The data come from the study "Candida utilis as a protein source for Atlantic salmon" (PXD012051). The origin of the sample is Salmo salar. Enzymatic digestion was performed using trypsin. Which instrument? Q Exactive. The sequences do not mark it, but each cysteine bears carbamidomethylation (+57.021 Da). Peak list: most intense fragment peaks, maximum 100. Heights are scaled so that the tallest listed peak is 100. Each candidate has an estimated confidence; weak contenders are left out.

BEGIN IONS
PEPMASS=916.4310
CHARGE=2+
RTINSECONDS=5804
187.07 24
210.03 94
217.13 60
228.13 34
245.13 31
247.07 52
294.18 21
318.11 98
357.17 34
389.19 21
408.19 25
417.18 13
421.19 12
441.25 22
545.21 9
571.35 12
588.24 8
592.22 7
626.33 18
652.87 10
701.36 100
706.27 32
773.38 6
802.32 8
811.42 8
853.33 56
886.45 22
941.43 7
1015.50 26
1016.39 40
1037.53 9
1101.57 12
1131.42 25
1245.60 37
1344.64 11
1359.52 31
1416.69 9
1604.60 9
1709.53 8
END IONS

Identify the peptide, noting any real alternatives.
MDAVAVTEEGQPYFFK (99%)

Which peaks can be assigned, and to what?
247.07 (b2+), 294.18 (y2+), 318.11 (b3+), 357.17 (internal-DAVA), 389.19 (a4+), 408.19 (internal-PYF), 417.18 (b4+), 441.25 (y3+), 701.36 (y5+), 886.45 (y7+), 1015.50 (y8+), 1245.60 (y10+), 1344.64 (y11+)

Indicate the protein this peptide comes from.
Hemopexin (hpxa, A0A1S3PQV6), residues 57 to 72.

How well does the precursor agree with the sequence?
The calculated m/z equals 916.4322; accordingly, the error equals -1.3 ppm.

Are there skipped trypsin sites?
There are none.

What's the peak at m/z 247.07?
mz=247.07; ion=b2+; description=the first 2 residues (MD), charge 1+